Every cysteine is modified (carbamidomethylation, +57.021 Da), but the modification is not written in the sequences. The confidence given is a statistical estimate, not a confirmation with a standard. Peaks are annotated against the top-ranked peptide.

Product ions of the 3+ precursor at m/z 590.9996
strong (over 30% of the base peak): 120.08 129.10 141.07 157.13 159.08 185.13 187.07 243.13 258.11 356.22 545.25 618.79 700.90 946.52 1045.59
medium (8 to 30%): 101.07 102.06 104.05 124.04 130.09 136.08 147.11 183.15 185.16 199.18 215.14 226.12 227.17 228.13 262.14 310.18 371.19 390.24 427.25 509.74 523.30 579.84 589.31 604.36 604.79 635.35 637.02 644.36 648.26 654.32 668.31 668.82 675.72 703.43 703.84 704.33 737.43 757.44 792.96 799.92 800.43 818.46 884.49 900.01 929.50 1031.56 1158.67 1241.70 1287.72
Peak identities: 101.07 (imm(Q)), 102.06 (imm(E)), 129.10 (y(1)-H2O), 130.09 (y(1)-NH3), 147.11 (y(1)), 159.08 (a(2)), 187.07 (b(2)), 258.11 (b(3)), 262.14 (y(2)), 356.22 (LLE internal), 371.19 (b(4)), 390.24 (y(3)), 523.30 (y(9)++), 579.84 (y(10)++), 604.36 (y(5)), 635.35 (y(11)-H2O++), 644.36 (y(11)++), 700.90 (y(12)++), 703.43 (y(6)), 757.44 (y(13)++), 792.96 (y(14)++), 818.46 (y(7)), 929.50 (y(8)-NH3), 946.52 (y(8)), 1045.59 (y(9)), 1158.67 (y(10)), 1287.72 (y(11))
Possible peptides:
1) GEALLELVQDVTLKDK - very high
Mods: none; Chemical formula: C78H135N19O27; Calculated mass: 1769.9775 Da; Matched intensity: 49%; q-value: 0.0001; Source protein: Nesprin-1 (SYNE1, Q8NF91); Position in protein: 3880-3895; Neutral mass: 1769.977 Da; Residues the ladder does not order: G1-E2, T12-L13

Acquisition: The material is from Homo sapiens. Sample conditions: material: brain; extract: sarkosyl-insoluble fraction; method: label-free LC-MS/MS, Q Exactive Plus. enzyme=trypsin. Method used for fragmentation: HCD.